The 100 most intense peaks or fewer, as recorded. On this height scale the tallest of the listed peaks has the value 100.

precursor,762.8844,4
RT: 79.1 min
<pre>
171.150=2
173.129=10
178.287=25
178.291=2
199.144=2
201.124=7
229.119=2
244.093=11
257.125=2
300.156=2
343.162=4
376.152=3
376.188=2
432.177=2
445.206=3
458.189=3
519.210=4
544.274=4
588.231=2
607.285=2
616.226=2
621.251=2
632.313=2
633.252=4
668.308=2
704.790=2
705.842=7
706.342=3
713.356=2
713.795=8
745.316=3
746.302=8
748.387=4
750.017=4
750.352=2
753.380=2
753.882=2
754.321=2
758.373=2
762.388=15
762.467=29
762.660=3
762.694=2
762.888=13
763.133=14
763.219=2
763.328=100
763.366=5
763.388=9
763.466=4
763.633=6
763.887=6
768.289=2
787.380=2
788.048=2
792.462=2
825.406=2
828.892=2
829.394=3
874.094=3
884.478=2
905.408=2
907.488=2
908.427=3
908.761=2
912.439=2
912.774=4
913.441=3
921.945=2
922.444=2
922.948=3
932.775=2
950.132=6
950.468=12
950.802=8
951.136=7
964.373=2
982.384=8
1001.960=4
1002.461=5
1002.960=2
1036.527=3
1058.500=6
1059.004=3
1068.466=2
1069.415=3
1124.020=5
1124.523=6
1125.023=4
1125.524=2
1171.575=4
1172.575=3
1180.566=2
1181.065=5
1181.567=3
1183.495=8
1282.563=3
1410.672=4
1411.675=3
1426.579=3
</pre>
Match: TVLDFLLMLC[+57.0215]SVGQHYPGFETDIHGAK, secure
Mods: carbamidomethylation on C10
Chemical formula: C138H210N34O40S2
Backbone bonds with an ion: 10 of 26
Taxon: Escherichia coli
Measured neutral mass: 3047.508 Da
Assignments: 173.13 (a2), 201.12 (b2), 376.19 (internal-LDF), 668.31 (y18^3+), 758.37 (precursor-H2O^4+), 787.38 (y21^3+), 828.89 (y15^2+), 829.39 (y15^2+ iso1), 874.09 (y23^3+), 912.44 (y24^3+), 912.77 (y24^3+ iso1), 921.95 (y17^2+), 922.44 (y17^2+ iso1), 922.95 (y17^2+ iso2), 950.13 (y25^3+), 950.47 (y25^3+ iso1), 950.80 (y25^3+ iso2), 951.14 (y25^3+ iso3), 1001.96 (y18^2+), 1002.46 (y18^2+ iso1), 1002.96 (y18^2+ iso2), 1058.50 (y19^2+), 1059.00 (y19^2+ iso1), 1124.02 (y20^2+), 1124.52 (y20^2+ iso1), 1125.02 (y20^2+ iso2), 1125.52 (y20^2+ iso3), 1171.58 (y11), 1172.58 (y11 iso1), 1180.57 (y21^2+), 1181.07 (y21^2+ iso1), 1181.57 (y21^2+ iso2)

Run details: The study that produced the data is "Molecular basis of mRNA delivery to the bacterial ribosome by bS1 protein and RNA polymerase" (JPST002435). Biological source: Escherichia coli. Sample conditions: fraction: peptide SEC fraction 6. Protein cleavage by trypsin. MS instrument: Orbitrap Fusion Lumos | fragmentation: HCD.